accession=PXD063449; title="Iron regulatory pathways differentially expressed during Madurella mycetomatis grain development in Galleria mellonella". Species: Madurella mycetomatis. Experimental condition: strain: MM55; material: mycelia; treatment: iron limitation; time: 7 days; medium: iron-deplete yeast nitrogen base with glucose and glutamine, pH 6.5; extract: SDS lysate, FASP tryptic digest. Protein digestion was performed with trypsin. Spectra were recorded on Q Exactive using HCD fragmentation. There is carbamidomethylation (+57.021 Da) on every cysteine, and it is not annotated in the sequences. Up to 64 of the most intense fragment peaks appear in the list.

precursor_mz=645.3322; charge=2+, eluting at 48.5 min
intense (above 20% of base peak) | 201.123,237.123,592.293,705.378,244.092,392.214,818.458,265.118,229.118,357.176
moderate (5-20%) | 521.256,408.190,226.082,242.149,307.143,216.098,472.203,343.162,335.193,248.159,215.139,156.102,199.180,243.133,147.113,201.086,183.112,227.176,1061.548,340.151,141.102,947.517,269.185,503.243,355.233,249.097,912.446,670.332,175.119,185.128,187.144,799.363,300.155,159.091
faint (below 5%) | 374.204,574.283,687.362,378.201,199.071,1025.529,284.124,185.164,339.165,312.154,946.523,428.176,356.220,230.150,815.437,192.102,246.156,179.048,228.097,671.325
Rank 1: DINELIAEGSTK (99%)
PTMs: none | Formula: C54H92N14O22 | Monoisotopic mass: 1288.6511 Da | Intensity explained: 64% | Backbone bonds with an ion: 10 of 11 | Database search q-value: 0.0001 | Source protein: 60S acidic ribosomal protein P2 (MMYC01_206726, A0A175W089) | Organism: Madurella mycetomatis | Residues the ladder does not order: D1-I2
Labelled peaks:
  147.113 y1
  185.128 int(IA)
  199.180 int(LI-CO)
  201.086 int(AE)
  201.123 a2
  215.139 int(EL-CO)
  216.098 int(NE-CO)
  226.082 int(NE-H2O)
  227.176 int(LI)
  229.118 b2
  230.150 y2-H2O
  243.133 int(EL)
  244.092 int(NE)
  248.159 y2
  335.193 y3
  339.165 int(INE-H2O)
  343.162 b3
  356.220 int(ELI)
  357.176 int(INE)
  374.204 y4-H2O
  392.214 y4
  472.203 b4
  503.243 y5-H2O
  521.256 y5
  574.283 y6-H2O
  592.293 y6
  687.362 y7-H2O
  705.378 y7
  818.458 y8
  1061.548 y10